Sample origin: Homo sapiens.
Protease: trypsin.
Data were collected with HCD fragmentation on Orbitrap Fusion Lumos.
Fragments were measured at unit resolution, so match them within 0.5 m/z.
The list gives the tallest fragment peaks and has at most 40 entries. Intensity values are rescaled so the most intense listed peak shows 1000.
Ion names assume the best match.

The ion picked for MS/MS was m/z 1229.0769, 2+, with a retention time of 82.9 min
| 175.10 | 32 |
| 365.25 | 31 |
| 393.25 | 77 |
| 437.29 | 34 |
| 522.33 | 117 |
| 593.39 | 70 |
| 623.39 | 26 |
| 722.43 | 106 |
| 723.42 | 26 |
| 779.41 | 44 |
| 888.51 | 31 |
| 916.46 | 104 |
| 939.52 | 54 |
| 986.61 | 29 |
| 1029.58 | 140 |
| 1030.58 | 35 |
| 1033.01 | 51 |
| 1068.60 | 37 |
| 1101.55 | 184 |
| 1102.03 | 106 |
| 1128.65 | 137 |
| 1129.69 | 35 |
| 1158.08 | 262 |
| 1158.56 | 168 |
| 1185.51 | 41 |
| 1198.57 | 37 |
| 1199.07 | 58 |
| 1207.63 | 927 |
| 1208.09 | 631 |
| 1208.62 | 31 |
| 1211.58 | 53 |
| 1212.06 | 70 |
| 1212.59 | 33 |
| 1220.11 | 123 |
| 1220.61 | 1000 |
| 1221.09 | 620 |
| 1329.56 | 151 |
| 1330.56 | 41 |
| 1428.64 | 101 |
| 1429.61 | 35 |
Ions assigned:
m/z 175.10: y1+ +R
m/z 437.29: y3+ +VY
m/z 623.39: y5+ +GE
m/z 939.52: y8+ +TNT
m/z 1068.60: y9+ +E
m/z 1329.56: y11+ +TC[Carbamidomethyl]
m/z 1428.64: y12+ +V
m/z 1033.01: y18++
m/z 1101.55: y19++ +H
m/z 1158.08: y20++ +L
m/z 393.25: b3+ +[Carbamyl]-VLH
m/z 522.33: b4+ +E
m/z 593.39: b5+ +A
m/z 722.43: b6+ +E
m/z 779.41: b7+ +G
m/z 916.46: b8+ +H
m/z 1029.58: b9+ +I
m/z 1128.65: b10+ +V
m/z 365.25: a3+
m/z 888.51: a8+
m/z 1220.11: precursor-H2O++
m/z 723.42: b6+ isotope
m/z 1030.58: b9+ isotope
m/z 1129.69: b10+ isotope
m/z 1330.56: y11+ isotope
m/z 1429.61: y12+ isotope
Putative IDs: {"[Carbamyl]-VLHEAEGHIVTC[Carbamidomethyl]ETNTGEVYR": 0.85}
Formula: C103H161N31O37S
Monoisotopic mass: 2456.1390 Da
Precursor mass error: +0.1 ppm
Matched intensity: 35%
Bond coverage: 15 of 20
Protein: Small nuclear ribonucleoprotein Sm D3 (SNRPD3, P62318)
Residues whose order the peaks leave open: T11-C12, T14-T16, G17-E18, V19-Y20